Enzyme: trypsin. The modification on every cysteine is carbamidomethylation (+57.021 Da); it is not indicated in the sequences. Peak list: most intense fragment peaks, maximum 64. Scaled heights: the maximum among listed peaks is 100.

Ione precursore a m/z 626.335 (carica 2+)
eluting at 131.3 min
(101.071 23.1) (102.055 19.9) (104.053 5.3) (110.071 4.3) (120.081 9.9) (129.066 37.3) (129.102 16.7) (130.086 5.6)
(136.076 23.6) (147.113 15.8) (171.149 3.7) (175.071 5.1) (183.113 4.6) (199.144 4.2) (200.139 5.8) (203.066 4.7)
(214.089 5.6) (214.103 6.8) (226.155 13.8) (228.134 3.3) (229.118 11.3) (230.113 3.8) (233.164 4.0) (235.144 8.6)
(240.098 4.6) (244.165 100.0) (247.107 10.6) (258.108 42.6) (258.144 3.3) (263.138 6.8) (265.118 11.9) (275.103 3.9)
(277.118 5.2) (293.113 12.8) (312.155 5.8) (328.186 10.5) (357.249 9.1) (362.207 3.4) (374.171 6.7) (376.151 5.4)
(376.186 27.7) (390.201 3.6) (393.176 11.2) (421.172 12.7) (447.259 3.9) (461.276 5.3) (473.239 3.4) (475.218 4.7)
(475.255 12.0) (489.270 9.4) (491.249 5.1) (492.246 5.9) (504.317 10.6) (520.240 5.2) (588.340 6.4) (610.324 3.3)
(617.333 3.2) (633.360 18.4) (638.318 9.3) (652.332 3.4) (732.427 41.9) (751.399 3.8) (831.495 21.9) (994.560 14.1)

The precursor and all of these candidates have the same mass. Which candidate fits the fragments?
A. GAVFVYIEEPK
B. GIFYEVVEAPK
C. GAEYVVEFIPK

C (GAEYVVEFIPK). Matches (b and y ions) = 4 for A, 2 for B and 12 for C.

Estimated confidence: 0.99
Ion assignments: y1 +K 147.113, y2 +P 244.165, y3 +I 357.249, y4 +F 504.317, y5 +E 633.360, y6 +V 732.427, y7 +V 831.495, y8 +Y 994.560, b2 +GA 129.066, b3 +E 258.108, b4 +Y 421.172, b5 +V 520.240, y1-H2O 129.102, y1-NH3 130.086, y2-H2O 226.155, y8-NH3++ 489.270, b3-H2O 240.098, a2 101.071, a3 230.113, a4 393.176, a5 492.246, prec-H2O++ 617.333, internal VV-CO 171.149, internal VV 199.144, internal VE 229.118, internal YV-CO 235.144, internal YV 263.138, internal EY-CO 265.118, internal EY-H2O 275.103, internal EF 277.118, internal EY 293.113, internal VVE 328.186, internal YVV 362.207, internal VEF 376.186, internal EFI 390.201, internal VVEF 475.255, internal EYVV 491.249, Imm-E 102.055, Imm-F 120.081, Imm-Y 136.076